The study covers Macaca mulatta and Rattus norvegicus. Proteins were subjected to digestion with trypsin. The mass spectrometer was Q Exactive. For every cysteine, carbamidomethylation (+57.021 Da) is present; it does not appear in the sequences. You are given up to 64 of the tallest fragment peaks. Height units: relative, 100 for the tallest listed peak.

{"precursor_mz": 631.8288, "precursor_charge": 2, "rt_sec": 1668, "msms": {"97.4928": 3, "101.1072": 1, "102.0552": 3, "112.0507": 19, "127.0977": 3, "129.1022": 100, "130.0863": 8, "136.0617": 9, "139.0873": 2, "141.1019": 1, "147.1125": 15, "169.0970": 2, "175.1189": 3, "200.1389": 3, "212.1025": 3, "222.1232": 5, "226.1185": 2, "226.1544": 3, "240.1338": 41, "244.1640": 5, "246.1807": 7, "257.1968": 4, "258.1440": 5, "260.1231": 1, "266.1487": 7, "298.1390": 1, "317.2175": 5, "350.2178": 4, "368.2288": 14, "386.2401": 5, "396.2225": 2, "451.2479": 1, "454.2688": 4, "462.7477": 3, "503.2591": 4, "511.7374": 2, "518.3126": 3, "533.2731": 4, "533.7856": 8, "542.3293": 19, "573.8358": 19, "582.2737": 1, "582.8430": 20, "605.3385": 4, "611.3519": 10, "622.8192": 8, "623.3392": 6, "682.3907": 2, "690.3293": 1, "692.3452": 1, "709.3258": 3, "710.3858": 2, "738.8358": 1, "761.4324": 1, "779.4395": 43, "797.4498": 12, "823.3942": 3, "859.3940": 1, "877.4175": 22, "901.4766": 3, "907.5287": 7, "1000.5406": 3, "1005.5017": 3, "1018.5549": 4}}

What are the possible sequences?
EKKPAS[+79.9663]PQAVK
ID confidence: almost certain, 99%

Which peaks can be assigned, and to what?
y1 (147.1125); y2 (246.1807); y3 (317.2175); y5 (542.3293); y6 (709.3258); y8 (877.4175); y9 (1005.5017); y9 2+ (503.2591); b2 (258.1440); b3 (386.2401); y1-H2O (129.1022); y1-NH3 (130.0863); y6-H3PO4 (611.3519); y7-H3PO4 (682.3907); y8-H3PO4 (779.4395); y9-H3PO4 (907.5287); y9-H3PO4 2+ (454.2688); y10-H3PO4 2+ (518.3126); b2-H2O (240.1338); b3-H2O (368.2288); a1 (102.0552); precursor-H3PO4 2+ (582.8430); precursor-H2O 2+ (622.8192); internal-PA-CO (141.1019); internal-PA (169.0970); internal-PQ (226.1185); internal-KP (226.1544); internal-KK (257.1968); internal-PQAV (396.2225); imm K (101.1072)

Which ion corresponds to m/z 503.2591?
m/z 503.2591 is labelled y9 2+, which refers to the last 9 residues (KPASPQAVK), charge 2+.

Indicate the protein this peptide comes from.
GPRIN family member 3 (GPRIN3, A0A5F7ZUZ2, Macaca mulatta), residues 537 to 547; number of other genes with the same peptide: 1.

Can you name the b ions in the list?
b2 and b3.

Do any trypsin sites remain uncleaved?
Yes, 1; the enzyme did not cut after K2.